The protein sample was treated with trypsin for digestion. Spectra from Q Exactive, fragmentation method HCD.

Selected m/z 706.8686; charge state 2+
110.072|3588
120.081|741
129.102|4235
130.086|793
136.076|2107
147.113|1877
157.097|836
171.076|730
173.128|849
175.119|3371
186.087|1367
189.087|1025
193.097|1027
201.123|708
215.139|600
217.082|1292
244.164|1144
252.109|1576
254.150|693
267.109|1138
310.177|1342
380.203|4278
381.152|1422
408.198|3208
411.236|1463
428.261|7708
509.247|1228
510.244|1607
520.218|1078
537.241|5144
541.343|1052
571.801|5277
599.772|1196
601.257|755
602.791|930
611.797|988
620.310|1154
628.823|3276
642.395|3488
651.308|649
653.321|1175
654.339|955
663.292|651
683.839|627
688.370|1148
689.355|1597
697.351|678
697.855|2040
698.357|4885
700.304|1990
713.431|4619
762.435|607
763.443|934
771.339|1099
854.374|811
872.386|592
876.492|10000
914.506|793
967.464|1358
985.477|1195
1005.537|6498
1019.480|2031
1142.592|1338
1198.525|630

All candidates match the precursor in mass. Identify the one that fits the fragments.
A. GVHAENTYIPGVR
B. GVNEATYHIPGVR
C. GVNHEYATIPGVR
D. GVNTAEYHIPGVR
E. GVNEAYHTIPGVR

Best fit: C
b and y ions with a match: 7 for A, 9 for B, 17 for C, 9 for D and 11 for E.

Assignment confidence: 0.99
Labelled peaks: [(110.072, "imm(H)"), (129.102, "a2"), (136.076, "imm(Y)"), (157.097, "b2"), (175.119, "y1"), (215.139, "int TI"), (252.109, "int NH"), (254.150, "int PGV"), (267.109, "int HE"), (380.203, "a4"), (381.152, "int NHE"), (408.198, "b4"), (411.236, "y4-NH3"), (428.261, "y4"), (509.247, "a5"), (520.218, "b5-NH3"), (537.241, "b5"), (541.343, "y5"), (571.801, "y10²⁺"), (620.310, "y11-NH3²⁺"), (628.823, "y11²⁺"), (642.395, "y6"), (697.855, "prec-H2O²⁺"), (698.357, "prec-NH3²⁺"), (700.304, "b6"), (713.431, "y7"), (771.339, "b7"), (854.374, "b8-H2O"), (872.386, "b8"), (876.492, "y8"), (967.464, "b9-H2O"), (985.477, "b9"), (1005.537, "y9"), (1142.592, "y10")]